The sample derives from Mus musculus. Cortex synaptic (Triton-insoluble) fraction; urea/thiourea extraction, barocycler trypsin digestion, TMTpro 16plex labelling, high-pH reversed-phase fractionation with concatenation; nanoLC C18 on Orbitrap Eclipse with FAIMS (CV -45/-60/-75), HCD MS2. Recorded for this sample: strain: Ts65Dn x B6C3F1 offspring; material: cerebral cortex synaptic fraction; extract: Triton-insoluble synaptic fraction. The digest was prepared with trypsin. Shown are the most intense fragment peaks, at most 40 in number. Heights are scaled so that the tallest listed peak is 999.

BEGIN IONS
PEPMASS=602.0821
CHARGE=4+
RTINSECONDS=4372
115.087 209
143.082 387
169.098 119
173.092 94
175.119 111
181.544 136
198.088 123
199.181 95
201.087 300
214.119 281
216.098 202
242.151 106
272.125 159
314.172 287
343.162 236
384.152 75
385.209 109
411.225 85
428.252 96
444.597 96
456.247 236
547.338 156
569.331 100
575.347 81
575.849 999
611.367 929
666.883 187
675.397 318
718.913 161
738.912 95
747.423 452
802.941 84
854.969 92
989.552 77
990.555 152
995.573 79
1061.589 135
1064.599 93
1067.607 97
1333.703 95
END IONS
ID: AAAELLQSQGSQAGGSQTLK(+304.21)R
Confidence in the match: 0.99
Modified residues: a TMTpro tag on K20
Molecular formula: C94[13C]7H174N30[15N]2O35
Backbone bonds with an ion: 13 of 20
Organism: Mus musculus
Residues the ladder does not order: S8-Q9, G15-K20
Peak identities: y1 at 175.119; y7^2+ at 547.338; y8^2+ at 575.849; y9^2+ at 611.367; y10^2+ at 675.397; y11^2+ at 718.913; y12^2+ at 747.423; y14^2+ at 854.969; b2 at 143.082; b3 at 214.119; b4 at 343.162; b5 at 456.247; b6 at 569.331; y10-17^2+ at 666.883; y12-17^2+ at 738.912; y13-17^2+ at 802.941; a2 at 115.087; a5 at 428.252; internal AE-28 at 173.092; internal QS-18 at 198.088; internal AE at 201.087; internal QS at 216.098; internal LQ at 242.151; internal AAE at 272.125; internal AEL at 314.172; internal AAEL at 385.209